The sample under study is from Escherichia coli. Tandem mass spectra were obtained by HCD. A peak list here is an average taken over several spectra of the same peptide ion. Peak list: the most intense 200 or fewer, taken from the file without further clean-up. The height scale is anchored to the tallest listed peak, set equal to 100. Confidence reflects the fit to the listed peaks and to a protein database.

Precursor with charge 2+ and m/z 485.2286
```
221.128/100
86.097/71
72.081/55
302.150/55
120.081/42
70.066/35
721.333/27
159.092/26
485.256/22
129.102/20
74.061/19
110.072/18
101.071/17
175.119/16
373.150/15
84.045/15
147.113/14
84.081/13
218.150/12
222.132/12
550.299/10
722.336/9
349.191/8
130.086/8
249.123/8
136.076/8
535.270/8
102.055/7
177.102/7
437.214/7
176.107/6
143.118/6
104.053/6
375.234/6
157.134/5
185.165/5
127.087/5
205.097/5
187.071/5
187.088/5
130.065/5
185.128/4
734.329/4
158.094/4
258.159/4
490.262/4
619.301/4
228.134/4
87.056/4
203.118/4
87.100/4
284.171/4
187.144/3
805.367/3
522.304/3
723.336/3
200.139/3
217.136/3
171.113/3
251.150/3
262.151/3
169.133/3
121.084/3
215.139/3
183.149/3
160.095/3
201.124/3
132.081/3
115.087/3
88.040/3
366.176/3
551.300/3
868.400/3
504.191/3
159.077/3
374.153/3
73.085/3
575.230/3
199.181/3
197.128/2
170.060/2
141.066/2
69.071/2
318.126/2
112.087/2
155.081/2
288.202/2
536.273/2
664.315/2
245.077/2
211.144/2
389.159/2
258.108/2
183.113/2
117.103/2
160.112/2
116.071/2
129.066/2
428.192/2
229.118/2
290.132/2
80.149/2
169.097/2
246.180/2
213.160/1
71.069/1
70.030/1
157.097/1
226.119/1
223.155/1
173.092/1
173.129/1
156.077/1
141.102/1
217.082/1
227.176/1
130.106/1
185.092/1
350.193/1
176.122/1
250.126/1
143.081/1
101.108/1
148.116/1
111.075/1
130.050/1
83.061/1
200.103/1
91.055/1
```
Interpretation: TFGEWMAK - very strong
PTMs: none
Chemical formula: C45H64N10O12S
Intensity explained: 43%
Cleavages seen: 7 of 7
Protein: 2,3-bisphosphoglycerate-independent phosphoglycerate mutase (gpmI, P37689)
Annotation: y1 (147.113), y2 (218.150), y3 (349.191), y4 (535.270), y5 (664.315), y6 (721.333), y7 (868.400), b2 (249.123), y1-H2O (129.102), y1-NH3 (130.086), y2-H2O (200.139), y2-NH3 (201.124), a1 (74.061), a2 (221.128), int(GEW) (373.150), int(WMA) (389.159), int(GEWM) (504.191), imm. E-H2O (84.045), imm. K-NH3 (84.081), imm. K (101.108), imm. E (102.055), imm. M (104.053), imm. F (120.081), imm. W (159.092), imm. F M+1 (121.084), y1 M+1 (148.116), imm. W M+1 (160.095), a2 M+1 (222.132), b2 M+1 (250.126), y3 M+1 (350.193), int(GEW) M+1 (374.153), y4 M+1 (536.273), y6 M+1 (722.336), y6 M+2 (723.336)